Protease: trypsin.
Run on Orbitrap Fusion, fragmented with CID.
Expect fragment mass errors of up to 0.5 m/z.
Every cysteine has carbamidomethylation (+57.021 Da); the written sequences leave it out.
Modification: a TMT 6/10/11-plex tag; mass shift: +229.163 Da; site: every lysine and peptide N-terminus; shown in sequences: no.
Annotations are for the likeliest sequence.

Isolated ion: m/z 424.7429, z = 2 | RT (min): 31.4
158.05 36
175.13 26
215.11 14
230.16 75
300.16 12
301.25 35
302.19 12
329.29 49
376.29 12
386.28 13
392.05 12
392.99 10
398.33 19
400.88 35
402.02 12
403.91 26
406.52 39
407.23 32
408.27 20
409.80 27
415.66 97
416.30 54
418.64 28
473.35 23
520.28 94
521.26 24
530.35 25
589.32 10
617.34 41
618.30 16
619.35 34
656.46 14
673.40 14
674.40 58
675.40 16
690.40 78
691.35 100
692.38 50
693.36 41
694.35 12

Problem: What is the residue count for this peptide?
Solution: The peptide is 7 residues long.

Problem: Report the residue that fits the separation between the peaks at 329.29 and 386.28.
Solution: A difference of 56.99 is observed; it matches glycine (G), residue mass 57.02.

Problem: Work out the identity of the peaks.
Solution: p-18^2 at 415.66, y(6) at 520.28, b(6) at 674.40, b(1) at 329.29, b(5) at 617.34, a(1) at 301.25, y(1) at 175.13, b(4) at 530.35, y(6)+i at 521.26, b(3) at 473.35, b(6)+i at 675.40, b(5)+i at 618.30, b(6)-18 at 656.46, y(2)-17 at 215.11, b(2) at 386.28, y(4) at 376.29

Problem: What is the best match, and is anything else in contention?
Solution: VGSGSGR
How sure: 98%

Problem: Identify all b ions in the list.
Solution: b1, b2, b3, b4, b5 and b6.

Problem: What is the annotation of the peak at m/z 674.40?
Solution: Peak m/z 674.40 -> b(6): the first 6 residues (VGSGSG), charge 1+.

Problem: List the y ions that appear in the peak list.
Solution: y1, y4 and y6.

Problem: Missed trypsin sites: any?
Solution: Missed cleavages: none.